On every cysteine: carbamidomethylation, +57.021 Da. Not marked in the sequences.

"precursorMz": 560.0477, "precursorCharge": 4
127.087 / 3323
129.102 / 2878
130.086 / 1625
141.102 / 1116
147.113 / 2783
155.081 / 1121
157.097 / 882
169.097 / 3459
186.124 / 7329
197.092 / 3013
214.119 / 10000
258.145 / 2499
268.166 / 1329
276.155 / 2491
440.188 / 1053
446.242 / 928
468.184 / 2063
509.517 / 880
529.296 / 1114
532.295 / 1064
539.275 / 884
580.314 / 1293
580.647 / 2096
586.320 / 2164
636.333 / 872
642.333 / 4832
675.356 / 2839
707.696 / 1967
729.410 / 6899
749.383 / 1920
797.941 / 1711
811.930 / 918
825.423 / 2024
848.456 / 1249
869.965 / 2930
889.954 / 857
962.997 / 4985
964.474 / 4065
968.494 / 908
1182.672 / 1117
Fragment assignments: [(127.087, "internal GP-CO"), (129.102, "y1-H2O+"), (130.086, "y1-NH3+"), (147.113, "y1+"), (155.081, "internal GP"), (157.097, "internal VG"), (186.124, "a2+"), (197.092, "b2-NH3+"), (214.119, "b2+"), (258.145, "y2-H2O+"), (276.155, "y2+"), (529.296, "y5+"), (532.295, "y14+++"), (580.314, "y16+++"), (580.647, "y16+++ isotope"), (586.320, "y6+"), (642.333, "y18+++"), (675.356, "y19+++"), (729.410, "y13++"), (749.383, "y7+"), (797.941, "y14++"), (848.456, "y8+"), (869.965, "y16++"), (962.997, "y18++")]
Top hit: VNVGEGSHPERVKVYGPGVEK 0.99
PTMs: none
Monoisotopic mass: 2236.1600 Da
Explained intensity: 75%
Source protein: Filamin-C (FLNC, Q14315)
Species: Homo sapiens
Precursor neutral mass: 2236.162 Da

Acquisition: Source organism: Homo sapiens. Experimental condition: clinical group: histologically normal; time: adult; material: urinary bladder; extract: SDS-PAGE gel protein fractionation; method: gel fractionation, LTQ Orbitrap Elite; fraction: 03. Digestion protease: trypsin. Fragmentation = HCD.